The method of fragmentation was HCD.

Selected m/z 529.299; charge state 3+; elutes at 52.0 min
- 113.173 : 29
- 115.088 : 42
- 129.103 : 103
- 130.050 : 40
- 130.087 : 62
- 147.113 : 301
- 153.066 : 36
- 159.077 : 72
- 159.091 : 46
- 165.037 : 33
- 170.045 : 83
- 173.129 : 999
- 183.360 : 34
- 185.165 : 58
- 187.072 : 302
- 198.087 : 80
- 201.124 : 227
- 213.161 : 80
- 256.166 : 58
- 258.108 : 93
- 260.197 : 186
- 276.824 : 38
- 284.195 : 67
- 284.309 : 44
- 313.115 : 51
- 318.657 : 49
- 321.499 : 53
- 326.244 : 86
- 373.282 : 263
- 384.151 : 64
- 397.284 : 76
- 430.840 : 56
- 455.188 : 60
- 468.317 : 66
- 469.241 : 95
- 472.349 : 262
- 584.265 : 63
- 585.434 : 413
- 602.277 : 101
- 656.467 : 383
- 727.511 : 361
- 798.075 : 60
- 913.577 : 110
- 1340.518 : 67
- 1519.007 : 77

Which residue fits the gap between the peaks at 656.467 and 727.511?
The spacing comes out at 71.044. That corresponds to alanine (A), residue mass 71.037.

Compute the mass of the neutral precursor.
It is 1584.875 Da, since (m/z − 1.00728) × 3 gives that value.

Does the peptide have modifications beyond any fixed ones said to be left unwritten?
None.

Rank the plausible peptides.
TVGSAADAGEAALVLLK
Match confidence: 0.99
Also possible: none close

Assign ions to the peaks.
ion	m/z
y1	147.113
y2	260.197
y3	373.282
y4	472.349
y5	585.434
y6	656.467
y7	727.511
y9	913.577
b2	201.124
b7	602.277
y1-18	129.103
y1-17	130.087
b6-18	469.241
b7-18	584.265
a2	173.129
int(SA)	159.077
int(LV-28)	185.165
int(AD)	187.072
int(LV)	213.161
int(AAL)	256.166
int(AAD)	258.108
int(ALV)	284.195
int(LVL)	326.244
int(ALVL)	397.284

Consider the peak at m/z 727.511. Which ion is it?
The peak at m/z 727.511 is y7: the last 7 residues (AALVLLK), charge 1+.